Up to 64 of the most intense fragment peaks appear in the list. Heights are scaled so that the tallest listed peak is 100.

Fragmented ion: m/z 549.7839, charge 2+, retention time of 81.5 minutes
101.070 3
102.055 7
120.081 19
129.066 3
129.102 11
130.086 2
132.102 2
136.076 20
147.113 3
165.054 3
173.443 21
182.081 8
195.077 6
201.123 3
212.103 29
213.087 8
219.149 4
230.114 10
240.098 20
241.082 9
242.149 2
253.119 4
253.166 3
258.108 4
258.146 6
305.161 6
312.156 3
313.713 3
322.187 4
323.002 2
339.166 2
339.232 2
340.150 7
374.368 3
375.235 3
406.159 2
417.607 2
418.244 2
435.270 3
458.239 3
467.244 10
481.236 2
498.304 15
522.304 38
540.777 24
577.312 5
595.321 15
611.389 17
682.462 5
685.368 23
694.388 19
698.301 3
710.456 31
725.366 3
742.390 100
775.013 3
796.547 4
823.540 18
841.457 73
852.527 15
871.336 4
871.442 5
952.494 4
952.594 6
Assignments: 101.070 a1, 102.055 imm. E, 120.081 imm. F, 136.076 imm. Y, 201.123 int SI, 230.114 a2, 240.098 b2-H2O, 241.082 b2-NH3, 258.108 b2, 305.161 y2-NH3, 322.187 y2, 339.166 b3-H2O, 340.150 b3-NH3, 418.244 y3-NH3, 435.270 y3, 458.239 b8-H2O²⁺, 467.244 b8²⁺, 522.304 y4, 540.777 parent-H2O²⁺, 685.368 y5, 725.366 y6-NH3, 742.390 y6, 841.457 y7, 952.494 y8-H2O
Potential peptides:
#1 QEVGYSIRF | 99%
Mods: none; Chemical formula: C50H75N13O15; Monoisotopic mass: 1097.5506 Da; Precursor mass error: +2.4 ppm; Backbone bonds with an ion: 7 of 8; Taxon: Homo sapiens; Measured neutral mass: 1097.553 Da

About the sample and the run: Sample: Homo sapiens. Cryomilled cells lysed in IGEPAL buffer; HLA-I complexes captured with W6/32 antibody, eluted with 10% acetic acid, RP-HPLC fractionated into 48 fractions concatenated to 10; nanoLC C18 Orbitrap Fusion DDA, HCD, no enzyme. Note that the peptides were measured with no protease digestion. The instrument used was Orbitrap Fusion.